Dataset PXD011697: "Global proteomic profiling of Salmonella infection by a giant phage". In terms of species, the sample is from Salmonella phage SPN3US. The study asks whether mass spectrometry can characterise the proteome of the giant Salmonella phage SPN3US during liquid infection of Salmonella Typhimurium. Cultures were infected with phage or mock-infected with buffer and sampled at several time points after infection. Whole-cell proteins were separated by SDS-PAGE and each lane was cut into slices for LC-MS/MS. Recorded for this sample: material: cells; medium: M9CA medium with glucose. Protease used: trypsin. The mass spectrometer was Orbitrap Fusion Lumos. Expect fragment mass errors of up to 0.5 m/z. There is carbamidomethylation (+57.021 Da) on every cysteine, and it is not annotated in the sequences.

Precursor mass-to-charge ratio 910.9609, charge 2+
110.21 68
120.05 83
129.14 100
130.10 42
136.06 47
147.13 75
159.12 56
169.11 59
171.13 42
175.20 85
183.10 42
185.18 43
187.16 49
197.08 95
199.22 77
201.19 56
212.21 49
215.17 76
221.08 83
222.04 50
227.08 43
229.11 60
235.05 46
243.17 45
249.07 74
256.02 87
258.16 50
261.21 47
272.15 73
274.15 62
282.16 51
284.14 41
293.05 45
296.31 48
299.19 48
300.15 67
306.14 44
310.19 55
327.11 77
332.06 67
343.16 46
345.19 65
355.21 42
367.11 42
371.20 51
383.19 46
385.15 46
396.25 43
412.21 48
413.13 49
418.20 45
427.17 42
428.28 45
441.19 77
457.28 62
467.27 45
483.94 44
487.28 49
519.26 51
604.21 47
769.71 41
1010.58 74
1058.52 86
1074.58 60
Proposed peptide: ADSAMSALPVLM(+15.99)VTAEAK (leaning); else ADSAM(+15.99)SALPVLMVTAEAK (doubtful)
Same sequence; the site is what is uncertain.
Assignments under the best match:
129.14	y1-H2O
327.11	b4-H2O
147.13	y1
345.19	b4
274.15	b3
1074.58	y10
169.11	b2-H2O
159.12	a2
519.26	y5
187.16	b2
418.20	y4